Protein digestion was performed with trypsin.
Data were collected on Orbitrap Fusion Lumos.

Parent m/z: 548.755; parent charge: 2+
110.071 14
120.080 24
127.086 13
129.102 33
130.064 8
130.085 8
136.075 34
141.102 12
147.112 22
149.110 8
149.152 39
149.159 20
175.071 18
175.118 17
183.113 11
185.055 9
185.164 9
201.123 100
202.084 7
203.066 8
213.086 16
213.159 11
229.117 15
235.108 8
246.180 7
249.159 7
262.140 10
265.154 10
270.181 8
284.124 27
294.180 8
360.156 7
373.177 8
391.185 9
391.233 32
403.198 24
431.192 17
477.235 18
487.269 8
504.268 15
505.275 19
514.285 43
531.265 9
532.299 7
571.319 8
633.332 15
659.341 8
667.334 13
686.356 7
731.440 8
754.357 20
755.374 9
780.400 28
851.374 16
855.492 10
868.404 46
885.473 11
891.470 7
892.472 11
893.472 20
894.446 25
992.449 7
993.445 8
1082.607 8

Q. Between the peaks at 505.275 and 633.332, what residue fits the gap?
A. A difference of 128.057 is observed; it matches glutamine (Q), residue mass 128.059.

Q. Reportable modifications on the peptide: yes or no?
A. Nope.

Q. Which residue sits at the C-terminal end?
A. That is lysine (K).

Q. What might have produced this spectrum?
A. DSNFQNPFK - high

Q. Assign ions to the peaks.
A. 120.080 is Imm-F; 129.102 is y1-H2O; 130.085 is y1-NH3; 147.112 is y1; 175.071 is a2; 185.055 is b2-H2O; 203.066 is b2; 294.180 is y2; 391.233 is y3; 505.275 is y4; 633.332 is y5; 780.400 is y6; 894.446 is y7

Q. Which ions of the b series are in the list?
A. b2.